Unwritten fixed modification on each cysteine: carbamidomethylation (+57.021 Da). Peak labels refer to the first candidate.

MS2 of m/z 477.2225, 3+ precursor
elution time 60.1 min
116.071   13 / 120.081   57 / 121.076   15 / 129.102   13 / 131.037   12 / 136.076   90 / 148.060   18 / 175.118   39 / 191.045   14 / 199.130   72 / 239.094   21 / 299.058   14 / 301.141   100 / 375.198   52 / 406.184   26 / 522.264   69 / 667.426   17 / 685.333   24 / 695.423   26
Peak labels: {"y1": 175.12, "y3": 375.20, "y4": 522.26, "y5": 685.33, "F immonium": 120.08, "Y immonium": 136.08}
Peptide call: CNK(gg)EVYFAER
Assignment confidence: 0.90
Chemical formula: C61H92N18O20S; Monoisotopic mass: 1428.6456 Da; Matched intensity: 48%; Backbone bonds with an ion: 4 of 9; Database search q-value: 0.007; Protein: Cysteine-rich protein 1 (CRIP1, P50238); Position in protein: 7-16; Precursor neutral mass: 1428.646 Da

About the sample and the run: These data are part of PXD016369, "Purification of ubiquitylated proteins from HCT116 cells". Sample origin: Homo sapiens. Sample conditions: strain: HCT116; material: cells; health: colon carcinoma; treatment: untreated; dose: 0 M; time: 0 min; extract: di-Gly peptide enrichment of TUBE-captured ubiquitylated proteins. Digest: trypsin. MS/MS acquired on Q Exactive.